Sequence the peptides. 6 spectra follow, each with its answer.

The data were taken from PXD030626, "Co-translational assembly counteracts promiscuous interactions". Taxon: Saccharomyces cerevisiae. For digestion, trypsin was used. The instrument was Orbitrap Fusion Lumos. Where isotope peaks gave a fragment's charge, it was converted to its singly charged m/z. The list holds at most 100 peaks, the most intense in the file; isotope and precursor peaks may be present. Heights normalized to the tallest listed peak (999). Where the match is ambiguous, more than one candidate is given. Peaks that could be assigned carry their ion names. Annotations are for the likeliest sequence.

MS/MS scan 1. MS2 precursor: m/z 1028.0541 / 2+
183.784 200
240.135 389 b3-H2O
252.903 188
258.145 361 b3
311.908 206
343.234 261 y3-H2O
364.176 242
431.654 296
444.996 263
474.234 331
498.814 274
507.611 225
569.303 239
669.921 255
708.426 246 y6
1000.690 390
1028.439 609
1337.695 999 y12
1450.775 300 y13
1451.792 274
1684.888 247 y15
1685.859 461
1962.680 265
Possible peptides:
1. VTGISFITDALNDFSLTLK, probability 90%
Chemical formula: C94H151N21O30 | Monoisotopic mass: 2054.0936 Da | Precursor mass error: +0.0 ppm | Taxon: Saccharomyces cerevisiae

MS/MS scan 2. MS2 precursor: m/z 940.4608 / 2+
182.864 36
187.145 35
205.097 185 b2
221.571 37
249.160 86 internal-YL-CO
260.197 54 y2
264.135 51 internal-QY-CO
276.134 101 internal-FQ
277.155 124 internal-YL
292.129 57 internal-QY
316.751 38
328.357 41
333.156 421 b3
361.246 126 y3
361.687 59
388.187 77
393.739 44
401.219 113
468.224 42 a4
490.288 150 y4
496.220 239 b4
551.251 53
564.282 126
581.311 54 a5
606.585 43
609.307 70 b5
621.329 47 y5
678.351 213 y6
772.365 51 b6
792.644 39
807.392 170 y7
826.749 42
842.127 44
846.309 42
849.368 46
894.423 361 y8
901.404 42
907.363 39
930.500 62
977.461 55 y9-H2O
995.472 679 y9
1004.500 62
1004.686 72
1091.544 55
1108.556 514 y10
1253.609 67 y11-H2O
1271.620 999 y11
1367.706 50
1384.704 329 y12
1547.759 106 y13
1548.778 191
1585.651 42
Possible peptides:
1. GFQYLYLTSEGMETLK, probability 99%
Chemical formula: C86H130N18O27S | Monoisotopic mass: 1878.9074 Da | Precursor mass error: -0.2 ppm | Taxon: Saccharomyces cerevisiae

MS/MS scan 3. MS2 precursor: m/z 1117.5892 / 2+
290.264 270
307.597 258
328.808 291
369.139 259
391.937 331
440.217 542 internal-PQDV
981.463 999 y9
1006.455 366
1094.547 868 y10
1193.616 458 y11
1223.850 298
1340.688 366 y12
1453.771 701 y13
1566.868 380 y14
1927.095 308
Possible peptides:
1. DIPQDVILFVIGGVTYEEAR, probability 90%
Chemical formula: C102H160N24O32 | Monoisotopic mass: 2233.1630 Da | Precursor mass error: +0.4 ppm | Taxon: Saccharomyces cerevisiae

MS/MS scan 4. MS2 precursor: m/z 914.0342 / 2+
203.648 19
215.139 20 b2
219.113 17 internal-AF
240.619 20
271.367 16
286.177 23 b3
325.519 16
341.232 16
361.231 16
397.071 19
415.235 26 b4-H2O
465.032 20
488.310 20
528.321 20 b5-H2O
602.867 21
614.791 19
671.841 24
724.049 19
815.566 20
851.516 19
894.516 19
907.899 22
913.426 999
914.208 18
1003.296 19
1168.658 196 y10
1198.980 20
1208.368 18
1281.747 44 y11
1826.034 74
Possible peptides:
1. TLAFLIPLVQQIIDDK, probability 90%
Chemical formula: C86H143N19O24 | Monoisotopic mass: 1826.0553 Da | Precursor mass error: -0.8 ppm | Taxon: Saccharomyces cerevisiae

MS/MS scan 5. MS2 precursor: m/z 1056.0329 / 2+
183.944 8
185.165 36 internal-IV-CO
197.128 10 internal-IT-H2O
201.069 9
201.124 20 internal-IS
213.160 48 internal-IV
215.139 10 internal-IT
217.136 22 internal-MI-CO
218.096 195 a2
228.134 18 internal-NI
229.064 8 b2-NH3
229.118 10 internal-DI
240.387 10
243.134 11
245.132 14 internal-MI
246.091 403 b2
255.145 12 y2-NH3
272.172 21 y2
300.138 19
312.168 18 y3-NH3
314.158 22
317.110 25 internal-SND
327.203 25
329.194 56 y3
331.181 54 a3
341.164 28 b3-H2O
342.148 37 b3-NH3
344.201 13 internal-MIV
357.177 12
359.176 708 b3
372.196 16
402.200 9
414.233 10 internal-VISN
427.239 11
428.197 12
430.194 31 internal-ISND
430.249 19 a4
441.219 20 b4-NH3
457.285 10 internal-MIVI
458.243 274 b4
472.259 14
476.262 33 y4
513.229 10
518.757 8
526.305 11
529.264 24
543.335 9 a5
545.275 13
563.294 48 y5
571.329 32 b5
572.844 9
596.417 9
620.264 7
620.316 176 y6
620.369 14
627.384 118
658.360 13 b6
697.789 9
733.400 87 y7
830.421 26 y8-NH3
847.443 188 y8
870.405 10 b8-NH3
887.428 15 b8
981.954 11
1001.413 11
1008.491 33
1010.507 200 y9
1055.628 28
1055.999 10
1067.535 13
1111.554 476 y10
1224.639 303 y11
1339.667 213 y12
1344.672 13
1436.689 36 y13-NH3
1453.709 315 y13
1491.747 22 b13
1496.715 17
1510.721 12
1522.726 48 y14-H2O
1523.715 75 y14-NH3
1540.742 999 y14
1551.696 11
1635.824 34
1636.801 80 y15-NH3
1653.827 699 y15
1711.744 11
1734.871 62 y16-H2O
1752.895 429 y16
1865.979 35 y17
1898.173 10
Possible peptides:
1. NMIVISNDITYNIGSFGPR, probability 99%
Chemical formula: C93H147N25O29S | Monoisotopic mass: 2110.0517 Da | Precursor mass error: -0.2 ppm | Taxon: Saccharomyces cerevisiae

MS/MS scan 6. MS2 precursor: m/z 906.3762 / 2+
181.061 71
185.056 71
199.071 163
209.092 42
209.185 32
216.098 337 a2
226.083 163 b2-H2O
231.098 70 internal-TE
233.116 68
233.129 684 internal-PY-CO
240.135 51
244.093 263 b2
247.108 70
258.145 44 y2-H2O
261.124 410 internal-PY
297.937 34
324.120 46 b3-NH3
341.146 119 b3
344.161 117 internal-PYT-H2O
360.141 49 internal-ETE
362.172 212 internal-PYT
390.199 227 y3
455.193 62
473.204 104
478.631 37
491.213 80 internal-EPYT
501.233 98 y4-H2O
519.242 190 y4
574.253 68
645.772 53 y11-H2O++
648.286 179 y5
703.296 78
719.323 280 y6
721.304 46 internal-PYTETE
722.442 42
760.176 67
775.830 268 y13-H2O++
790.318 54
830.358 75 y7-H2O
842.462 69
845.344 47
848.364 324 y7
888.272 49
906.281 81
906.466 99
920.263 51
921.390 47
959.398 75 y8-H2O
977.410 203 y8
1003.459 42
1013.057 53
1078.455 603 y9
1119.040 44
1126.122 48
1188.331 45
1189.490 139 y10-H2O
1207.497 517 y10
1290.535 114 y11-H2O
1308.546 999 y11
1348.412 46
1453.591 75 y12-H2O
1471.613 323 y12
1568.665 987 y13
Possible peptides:
1. NEPYTETEEAEENEK, probability 99%
Chemical formula: C74H110N18O35 | Monoisotopic mass: 1810.7381 Da | Precursor mass error: -0.1 ppm | Taxon: Saccharomyces cerevisiae